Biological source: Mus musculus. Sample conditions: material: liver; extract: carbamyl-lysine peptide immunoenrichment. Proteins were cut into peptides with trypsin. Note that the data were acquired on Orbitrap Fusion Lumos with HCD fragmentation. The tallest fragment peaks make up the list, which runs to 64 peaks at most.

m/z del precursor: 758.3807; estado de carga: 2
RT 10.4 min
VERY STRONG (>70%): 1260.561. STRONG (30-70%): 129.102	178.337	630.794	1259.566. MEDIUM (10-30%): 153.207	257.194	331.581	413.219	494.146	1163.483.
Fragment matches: {"y3 +HEK": 413.219, "y11": 1259.566, "b2 +KK": 257.194, "y1-H2O": 129.102}
Best candidate: KKPYDSANAQHEK (confidence 0.60)